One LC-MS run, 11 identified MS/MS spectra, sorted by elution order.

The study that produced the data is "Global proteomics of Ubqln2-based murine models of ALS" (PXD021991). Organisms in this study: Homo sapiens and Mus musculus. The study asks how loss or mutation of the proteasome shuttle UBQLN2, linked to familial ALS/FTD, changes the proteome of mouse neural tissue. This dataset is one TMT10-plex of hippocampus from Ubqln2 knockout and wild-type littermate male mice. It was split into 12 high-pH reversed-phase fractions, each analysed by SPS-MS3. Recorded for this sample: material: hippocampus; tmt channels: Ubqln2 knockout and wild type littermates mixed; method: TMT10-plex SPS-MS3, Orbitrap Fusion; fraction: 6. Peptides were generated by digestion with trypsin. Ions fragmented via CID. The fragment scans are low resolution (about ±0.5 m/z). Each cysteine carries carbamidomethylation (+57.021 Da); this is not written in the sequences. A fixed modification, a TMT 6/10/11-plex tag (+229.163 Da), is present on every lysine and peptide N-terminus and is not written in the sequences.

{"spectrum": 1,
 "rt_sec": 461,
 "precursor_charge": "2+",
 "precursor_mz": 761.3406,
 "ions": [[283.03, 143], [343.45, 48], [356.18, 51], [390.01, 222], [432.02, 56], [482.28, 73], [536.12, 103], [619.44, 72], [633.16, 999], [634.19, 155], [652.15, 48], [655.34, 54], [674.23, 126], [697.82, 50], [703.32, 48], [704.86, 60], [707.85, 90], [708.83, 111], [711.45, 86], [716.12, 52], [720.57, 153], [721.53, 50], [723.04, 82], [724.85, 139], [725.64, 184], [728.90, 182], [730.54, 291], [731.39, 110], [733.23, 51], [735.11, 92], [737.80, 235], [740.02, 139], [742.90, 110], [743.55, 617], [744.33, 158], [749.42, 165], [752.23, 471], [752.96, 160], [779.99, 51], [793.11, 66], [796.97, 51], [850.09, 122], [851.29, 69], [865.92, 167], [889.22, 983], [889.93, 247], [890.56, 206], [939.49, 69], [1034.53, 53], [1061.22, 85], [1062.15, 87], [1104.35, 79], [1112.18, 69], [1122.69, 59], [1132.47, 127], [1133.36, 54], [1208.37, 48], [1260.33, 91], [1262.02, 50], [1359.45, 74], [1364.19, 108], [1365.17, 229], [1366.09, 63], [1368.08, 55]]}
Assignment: CAGDCGPGGAQSR [99%]
PTMs: only the fixed ones | Intensity explained: 37% | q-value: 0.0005
Interpreted peaks: y(9) (889.22), b(4) (633.16), b(5) (793.11), b(6) (850.09), b(11) (1260.33), a(10) (1104.35), y(3) or b(1) (390.01), y(11) or b(9) (1061.22), y(12) or b(10) (1132.47), p-H2O^2+ (752.23), b(4) isotope (634.19), b(6) isotope (851.29)

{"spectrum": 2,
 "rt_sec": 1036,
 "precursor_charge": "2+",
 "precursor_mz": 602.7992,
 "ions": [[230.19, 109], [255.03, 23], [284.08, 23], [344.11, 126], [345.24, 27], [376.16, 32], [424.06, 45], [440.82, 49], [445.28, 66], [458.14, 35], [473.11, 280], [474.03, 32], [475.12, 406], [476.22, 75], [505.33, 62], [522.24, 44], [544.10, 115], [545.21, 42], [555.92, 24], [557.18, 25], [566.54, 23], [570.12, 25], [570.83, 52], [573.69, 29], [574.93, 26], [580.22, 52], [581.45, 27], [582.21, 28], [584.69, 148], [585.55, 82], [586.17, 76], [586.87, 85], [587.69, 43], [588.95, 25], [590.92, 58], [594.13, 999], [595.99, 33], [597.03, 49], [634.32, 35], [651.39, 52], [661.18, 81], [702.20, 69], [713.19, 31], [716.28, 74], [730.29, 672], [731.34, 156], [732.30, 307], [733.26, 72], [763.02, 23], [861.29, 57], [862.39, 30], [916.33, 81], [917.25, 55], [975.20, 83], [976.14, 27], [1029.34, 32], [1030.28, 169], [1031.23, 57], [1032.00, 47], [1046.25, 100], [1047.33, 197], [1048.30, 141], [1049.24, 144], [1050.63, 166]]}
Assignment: NEAGEWNR [99%]
PTMs: only the fixed ones | Intensity explained: 62% | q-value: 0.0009
Interpreted peaks: y(3) (475.12), y(5) (661.18), y(6) (732.30), y(7) (861.29), b(1) (344.11), b(2) (473.11), b(3) (544.10), b(5) (730.29), b(6) (916.33), b(7) (1030.28), y(3)-NH3 (458.14), y(4)-H2O (586.17), b(5)-NH3 (713.19), a(5) (702.20), p-H2O^2+ (594.13), b(2) isotope (474.03), y(3) isotope (476.22), b(3) isotope (545.21), b(5) isotope (731.34), y(6) isotope (733.26), y(7) isotope (862.39), b(6) isotope (917.25), b(7) isotope (1031.23)

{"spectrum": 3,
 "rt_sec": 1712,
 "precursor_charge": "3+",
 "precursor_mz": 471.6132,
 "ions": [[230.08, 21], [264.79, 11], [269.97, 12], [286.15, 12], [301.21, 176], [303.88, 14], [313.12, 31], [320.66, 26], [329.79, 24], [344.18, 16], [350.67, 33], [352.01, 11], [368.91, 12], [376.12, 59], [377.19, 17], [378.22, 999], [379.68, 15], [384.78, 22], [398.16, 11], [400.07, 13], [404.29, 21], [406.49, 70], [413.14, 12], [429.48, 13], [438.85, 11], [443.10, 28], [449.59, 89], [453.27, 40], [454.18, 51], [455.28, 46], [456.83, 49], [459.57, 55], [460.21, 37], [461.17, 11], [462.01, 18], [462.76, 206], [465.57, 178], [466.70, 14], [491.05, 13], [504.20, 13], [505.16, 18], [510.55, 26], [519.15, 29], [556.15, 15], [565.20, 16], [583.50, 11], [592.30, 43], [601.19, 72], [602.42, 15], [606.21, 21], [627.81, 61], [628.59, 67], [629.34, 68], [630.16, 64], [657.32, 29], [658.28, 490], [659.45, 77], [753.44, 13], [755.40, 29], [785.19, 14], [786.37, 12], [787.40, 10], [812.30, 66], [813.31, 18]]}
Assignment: VNSQPGPQK [98%]
PTMs: only the fixed ones | Intensity explained: 56% | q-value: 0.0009
Interpreted peaks: y(1) (376.12), y(3) (601.19), b(2) (443.10), b(6) (812.30), b(8)^2+ (519.15), y(3)^2+ or a(1) (301.21), y(5)^2+ or b(5)^2+ (378.22), y(4) or b(4) (658.28), p-H2O^3+ (465.57), y(1) isotope (377.19), b(6) isotope (813.31)

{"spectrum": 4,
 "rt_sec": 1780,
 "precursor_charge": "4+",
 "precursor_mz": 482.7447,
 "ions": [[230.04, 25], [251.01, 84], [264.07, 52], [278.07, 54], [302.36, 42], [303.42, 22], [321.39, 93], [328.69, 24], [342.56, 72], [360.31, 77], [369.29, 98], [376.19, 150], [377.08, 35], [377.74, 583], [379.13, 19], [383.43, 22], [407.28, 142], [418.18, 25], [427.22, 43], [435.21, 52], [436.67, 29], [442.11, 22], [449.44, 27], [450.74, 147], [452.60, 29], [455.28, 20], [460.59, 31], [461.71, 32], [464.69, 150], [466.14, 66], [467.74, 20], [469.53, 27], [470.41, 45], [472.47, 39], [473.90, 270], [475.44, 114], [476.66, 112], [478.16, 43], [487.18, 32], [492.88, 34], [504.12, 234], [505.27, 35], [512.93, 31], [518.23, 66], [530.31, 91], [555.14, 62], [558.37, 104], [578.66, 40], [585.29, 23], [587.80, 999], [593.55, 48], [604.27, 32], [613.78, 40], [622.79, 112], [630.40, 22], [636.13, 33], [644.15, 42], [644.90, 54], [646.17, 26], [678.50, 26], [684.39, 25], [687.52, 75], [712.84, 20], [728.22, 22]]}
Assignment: TSHEEMDDLHQK [99%]
PTMs: only the fixed ones | Intensity explained: 53% | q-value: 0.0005
Interpreted peaks: y(1) (376.19), y(2) (504.12), y(3)^2+ (321.39), y(4)^2+ (377.74), y(7)^2+ (558.37), y(8)^2+ (622.79), b(2) (418.18), b(3) (555.14), b(5)^2+ (407.28), b(7)^2+ (530.31), b(8)^2+ (587.80), b(10)^3+ (475.44), y(1) isotope (377.08), y(2) isotope (505.27)

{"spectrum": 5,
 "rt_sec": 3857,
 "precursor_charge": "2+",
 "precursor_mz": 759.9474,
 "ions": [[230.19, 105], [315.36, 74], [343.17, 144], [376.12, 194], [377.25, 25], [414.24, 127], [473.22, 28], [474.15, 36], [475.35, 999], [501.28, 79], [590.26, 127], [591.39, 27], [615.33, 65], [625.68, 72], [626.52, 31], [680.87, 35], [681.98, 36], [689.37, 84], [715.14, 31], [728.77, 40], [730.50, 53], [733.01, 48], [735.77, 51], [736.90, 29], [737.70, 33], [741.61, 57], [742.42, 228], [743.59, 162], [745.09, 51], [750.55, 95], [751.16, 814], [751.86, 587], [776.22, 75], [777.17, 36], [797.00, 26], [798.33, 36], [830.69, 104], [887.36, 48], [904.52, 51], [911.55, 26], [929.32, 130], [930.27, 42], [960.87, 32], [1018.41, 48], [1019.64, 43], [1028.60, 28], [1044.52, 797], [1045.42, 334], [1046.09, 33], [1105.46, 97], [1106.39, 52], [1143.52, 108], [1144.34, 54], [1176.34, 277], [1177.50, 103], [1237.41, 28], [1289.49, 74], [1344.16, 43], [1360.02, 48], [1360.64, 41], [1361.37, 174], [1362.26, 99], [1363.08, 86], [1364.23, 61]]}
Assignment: IASNQSVDVK [99%]
PTMs: only the fixed ones | Intensity explained: 71% | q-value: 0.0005
Interpreted peaks: y(1) (376.12), y(2) (475.35), y(3) (590.26), y(4) (689.37), y(6) (904.52), y(7) (1018.41), y(8) (1105.46), y(9) (1176.34), b(1) (343.17), b(2) (414.24), b(3) (501.28), b(4) (615.33), b(7) (929.32), b(8) (1044.52), b(9) (1143.52), y(6)-NH3 (887.36), b(7)-H2O (911.55), a(1) (315.36), a(3) (473.22), p-H2O^2+ (751.16), p-NH3^2+ (751.86), y(1) isotope (377.25), y(3) isotope (591.39), b(7) isotope (930.27), b(8) isotope (1045.42), y(8) isotope (1106.39), b(9) isotope (1144.34), y(9) isotope (1177.50)

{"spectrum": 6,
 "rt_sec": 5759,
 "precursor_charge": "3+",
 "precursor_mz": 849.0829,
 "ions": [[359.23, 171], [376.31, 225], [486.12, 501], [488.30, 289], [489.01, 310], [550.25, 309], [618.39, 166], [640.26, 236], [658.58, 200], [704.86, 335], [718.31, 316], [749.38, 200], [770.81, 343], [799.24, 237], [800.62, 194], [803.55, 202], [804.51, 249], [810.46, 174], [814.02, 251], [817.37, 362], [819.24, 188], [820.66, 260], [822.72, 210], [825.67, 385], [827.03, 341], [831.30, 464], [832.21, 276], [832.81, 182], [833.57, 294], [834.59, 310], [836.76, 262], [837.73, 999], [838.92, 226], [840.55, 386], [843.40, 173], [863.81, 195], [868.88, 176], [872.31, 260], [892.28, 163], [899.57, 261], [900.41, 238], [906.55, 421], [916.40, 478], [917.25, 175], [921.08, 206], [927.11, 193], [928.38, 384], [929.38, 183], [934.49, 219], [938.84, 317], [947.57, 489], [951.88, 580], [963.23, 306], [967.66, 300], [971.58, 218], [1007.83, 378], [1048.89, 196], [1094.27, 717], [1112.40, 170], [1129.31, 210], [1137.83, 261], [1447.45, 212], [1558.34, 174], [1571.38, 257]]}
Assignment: MNSPSQSSPGMNPGQASSVLSPR [90%]
PTMs: only the fixed ones | Intensity explained: 12% | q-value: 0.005
Interpreted peaks: y(3) (359.23), y(11)^2+ (550.25), y(15)^2+ (749.38), y(17)^2+ (836.76), b(20)^2+ (1094.27), b(21)^2+ (1137.83), y(6) or b(11)-H2O^2+ (658.58), p-H2O^3+ (843.40)

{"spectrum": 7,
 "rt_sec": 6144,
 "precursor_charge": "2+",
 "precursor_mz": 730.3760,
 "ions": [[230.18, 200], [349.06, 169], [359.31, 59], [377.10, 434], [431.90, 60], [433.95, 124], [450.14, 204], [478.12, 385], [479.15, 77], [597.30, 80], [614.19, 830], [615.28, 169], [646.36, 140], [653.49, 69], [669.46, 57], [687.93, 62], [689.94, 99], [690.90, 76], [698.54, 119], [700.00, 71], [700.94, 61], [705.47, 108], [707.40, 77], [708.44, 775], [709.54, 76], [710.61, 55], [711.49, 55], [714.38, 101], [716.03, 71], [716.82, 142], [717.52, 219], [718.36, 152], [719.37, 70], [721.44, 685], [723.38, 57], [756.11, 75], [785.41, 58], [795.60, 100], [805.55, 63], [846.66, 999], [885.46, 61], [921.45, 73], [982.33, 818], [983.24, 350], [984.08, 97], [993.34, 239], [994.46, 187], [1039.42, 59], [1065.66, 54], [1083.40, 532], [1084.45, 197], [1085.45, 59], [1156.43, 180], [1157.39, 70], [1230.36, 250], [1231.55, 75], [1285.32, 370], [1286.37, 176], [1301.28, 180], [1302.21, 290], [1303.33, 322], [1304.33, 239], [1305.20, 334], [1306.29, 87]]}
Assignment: FTPAAEFYER [99%]
PTMs: only the fixed ones | Intensity explained: 44% | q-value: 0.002
Interpreted peaks: y(4) (614.19), y(8) (982.33), y(9) (1083.40), b(1) (377.10), b(2) (478.12), b(4) (646.36), b(7) (993.34), b(8) (1156.43), a(1) (349.06), a(2) (450.14), p-H2O^2+ (721.44), b(2) isotope (479.15), y(4) isotope (615.28), y(8) isotope (983.24), b(7) isotope (994.46), y(9) isotope (1084.45), b(8) isotope (1157.39)

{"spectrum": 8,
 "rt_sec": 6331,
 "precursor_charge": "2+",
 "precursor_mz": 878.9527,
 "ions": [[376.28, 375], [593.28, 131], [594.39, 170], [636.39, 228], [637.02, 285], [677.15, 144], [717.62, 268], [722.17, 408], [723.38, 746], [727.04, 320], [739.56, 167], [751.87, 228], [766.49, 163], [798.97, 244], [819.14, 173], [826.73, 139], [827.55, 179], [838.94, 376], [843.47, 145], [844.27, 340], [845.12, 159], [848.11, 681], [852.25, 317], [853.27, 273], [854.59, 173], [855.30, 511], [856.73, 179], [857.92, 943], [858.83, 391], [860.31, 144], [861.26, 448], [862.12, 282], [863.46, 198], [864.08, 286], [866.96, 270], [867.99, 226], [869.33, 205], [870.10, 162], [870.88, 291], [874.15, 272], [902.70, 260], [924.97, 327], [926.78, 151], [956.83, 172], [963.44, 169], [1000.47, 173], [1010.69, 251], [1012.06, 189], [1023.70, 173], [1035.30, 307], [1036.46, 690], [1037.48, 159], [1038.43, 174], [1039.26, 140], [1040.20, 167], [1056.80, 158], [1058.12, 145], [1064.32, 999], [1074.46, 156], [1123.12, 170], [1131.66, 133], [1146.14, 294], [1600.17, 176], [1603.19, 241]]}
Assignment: YSIEPSWECK [90%]
PTMs: only the fixed ones | Intensity explained: 9% | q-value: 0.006
Interpreted peaks: y(1) (376.28), y(6) (1035.30), b(3) (593.28), b(4) (722.17), b(5) (819.14), b(7)-H2O (1074.46)

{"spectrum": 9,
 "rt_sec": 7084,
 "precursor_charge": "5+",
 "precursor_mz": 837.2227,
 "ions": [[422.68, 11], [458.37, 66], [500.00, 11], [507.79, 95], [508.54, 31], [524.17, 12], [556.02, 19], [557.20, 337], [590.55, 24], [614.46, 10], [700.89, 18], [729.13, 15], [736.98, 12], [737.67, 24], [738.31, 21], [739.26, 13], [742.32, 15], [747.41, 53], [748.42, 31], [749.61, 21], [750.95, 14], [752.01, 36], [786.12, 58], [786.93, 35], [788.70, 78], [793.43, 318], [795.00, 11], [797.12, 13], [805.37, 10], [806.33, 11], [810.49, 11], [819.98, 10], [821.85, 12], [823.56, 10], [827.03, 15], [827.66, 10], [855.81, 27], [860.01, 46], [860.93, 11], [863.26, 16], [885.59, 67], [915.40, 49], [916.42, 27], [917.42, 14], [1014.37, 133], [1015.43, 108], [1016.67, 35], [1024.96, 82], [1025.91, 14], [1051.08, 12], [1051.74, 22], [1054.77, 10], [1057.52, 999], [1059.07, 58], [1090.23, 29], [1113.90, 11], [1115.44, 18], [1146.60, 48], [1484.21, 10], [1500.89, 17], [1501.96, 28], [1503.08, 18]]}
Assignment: TVSETPAVPPVSEDEDDDDDATPPPVIAPRPEHTK [90%]
PTMs: only the fixed ones | Intensity explained: 20% | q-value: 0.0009
Interpreted peaks: y(12)^2+ (786.12), y(26)^3+ (1024.96), b(5) (747.41), b(7) (915.40), b(8) (1014.37), b(8)^2+ (507.79), y(8)-H2O (1146.60), b(5) isotope (748.42), b(7) isotope (916.42), b(8) isotope (1015.43)

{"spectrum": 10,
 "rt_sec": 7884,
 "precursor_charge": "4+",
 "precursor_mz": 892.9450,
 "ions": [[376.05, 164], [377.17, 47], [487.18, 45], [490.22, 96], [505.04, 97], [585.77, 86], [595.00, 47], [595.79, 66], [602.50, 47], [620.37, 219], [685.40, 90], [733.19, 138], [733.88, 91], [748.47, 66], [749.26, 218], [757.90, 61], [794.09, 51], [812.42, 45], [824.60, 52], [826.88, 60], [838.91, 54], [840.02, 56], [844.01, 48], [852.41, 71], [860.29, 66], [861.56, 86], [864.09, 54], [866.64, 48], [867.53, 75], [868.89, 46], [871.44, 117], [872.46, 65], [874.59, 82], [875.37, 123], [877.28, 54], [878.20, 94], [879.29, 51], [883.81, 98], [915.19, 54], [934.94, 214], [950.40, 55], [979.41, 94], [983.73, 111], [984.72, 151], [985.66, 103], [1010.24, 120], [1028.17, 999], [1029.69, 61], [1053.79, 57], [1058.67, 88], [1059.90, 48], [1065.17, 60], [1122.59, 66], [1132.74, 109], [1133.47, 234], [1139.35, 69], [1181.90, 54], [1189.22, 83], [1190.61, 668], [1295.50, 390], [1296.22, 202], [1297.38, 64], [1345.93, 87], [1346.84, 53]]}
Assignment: RGDVLDYSSSGVSTNEASPLDPITEEDEK [90%]
PTMs: only the fixed ones | Intensity explained: 56% | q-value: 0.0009
Interpreted peaks: y(1) (376.05), y(2) (505.04), y(3) (620.37), y(4) (749.26), y(5) (878.20), y(6) (979.41), y(6)^2+ (490.22), y(8) (1189.22), y(11)^2+ (757.90), b(12)^2+ (733.19), b(17)^2+ (984.72), b(18)^2+ (1028.17), b(20)^2+ (1133.47), b(21)^2+ (1190.61), b(23)^2+ (1295.50), b(24)^2+ (1345.93), y(2)-H2O (487.18), y(5)-H2O (860.29), b(15)-H2O^2+ (875.37), y(1) isotope (377.17), y(5) isotope (879.29)

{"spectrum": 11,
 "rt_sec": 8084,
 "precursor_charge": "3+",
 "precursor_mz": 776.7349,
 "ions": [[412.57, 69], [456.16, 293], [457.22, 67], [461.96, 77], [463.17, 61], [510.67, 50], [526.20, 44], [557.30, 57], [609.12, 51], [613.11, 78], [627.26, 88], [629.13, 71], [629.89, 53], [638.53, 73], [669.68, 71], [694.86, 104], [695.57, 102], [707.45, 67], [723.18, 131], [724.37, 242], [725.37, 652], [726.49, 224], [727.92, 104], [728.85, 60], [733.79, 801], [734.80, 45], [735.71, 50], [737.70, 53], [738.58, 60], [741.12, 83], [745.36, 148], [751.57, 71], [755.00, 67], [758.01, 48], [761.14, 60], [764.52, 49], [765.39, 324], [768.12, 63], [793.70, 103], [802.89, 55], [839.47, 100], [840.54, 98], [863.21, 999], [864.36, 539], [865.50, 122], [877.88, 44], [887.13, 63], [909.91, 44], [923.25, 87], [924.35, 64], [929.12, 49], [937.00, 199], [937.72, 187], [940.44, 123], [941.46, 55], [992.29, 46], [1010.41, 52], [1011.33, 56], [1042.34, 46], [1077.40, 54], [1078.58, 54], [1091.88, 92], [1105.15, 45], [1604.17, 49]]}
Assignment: SDCTGLPPSMLTNPATPLAR [90%]
PTMs: only the fixed ones | Intensity explained: 60% | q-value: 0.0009
Interpreted peaks: y(4) (456.16), y(5) (557.30), y(7) (725.37), y(8) (839.47), y(9) (940.44), y(14)^2+ (733.79), b(6) (863.21), b(11)^2+ (694.86), b(12)^2+ (745.36), b(16)^2+ (937.00), b(19)^2+ (1077.40), y(7)-H2O (707.45), y(12)-H2O^2+ (627.26), y(14)-H2O^2+ (724.37), b(13)-H2O^2+ or b(13)-NH3^2+ (793.70), y(4) isotope (457.22), y(7) isotope (726.49), b(6) isotope (864.36), y(9) isotope (941.46)